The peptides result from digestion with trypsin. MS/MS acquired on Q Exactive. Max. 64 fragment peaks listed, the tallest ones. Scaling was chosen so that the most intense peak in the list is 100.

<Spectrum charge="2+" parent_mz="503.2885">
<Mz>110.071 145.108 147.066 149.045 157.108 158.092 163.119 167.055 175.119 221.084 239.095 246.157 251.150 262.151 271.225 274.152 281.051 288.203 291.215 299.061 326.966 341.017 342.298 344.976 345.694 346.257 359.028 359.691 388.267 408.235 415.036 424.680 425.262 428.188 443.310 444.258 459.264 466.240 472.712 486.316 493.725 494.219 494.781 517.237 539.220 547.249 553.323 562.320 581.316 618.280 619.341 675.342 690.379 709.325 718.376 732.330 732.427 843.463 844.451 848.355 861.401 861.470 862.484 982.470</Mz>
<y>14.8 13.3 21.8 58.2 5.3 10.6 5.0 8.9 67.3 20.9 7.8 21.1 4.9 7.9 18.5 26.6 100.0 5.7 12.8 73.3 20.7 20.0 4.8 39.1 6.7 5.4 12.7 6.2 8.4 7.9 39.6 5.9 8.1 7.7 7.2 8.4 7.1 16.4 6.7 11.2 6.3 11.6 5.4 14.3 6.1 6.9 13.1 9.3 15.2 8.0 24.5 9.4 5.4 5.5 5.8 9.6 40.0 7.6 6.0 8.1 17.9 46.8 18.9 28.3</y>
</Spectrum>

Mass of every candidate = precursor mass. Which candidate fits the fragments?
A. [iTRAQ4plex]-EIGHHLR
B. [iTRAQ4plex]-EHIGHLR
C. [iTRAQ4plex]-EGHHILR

Choice A, [iTRAQ4plex]-EIGHHLR.

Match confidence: firm
Peak assignments: 110.07: imm(H) | 145.11: whole tag | 157.11: y1-H2O | 158.09: y1-NH3 | 175.12: y1 | 246.16: a1 | 274.15: b1 | 288.20: y2 | 359.69: b5²⁺ | 408.24: y3-NH3 | 425.26: y3 | 444.26: b3 | 494.78: p-NH3²⁺ | 553.32: a4 | 562.32: y4 | 581.32: b4 | 619.34: y5 | 690.38: a5 | 718.38: b5 | 732.43: y6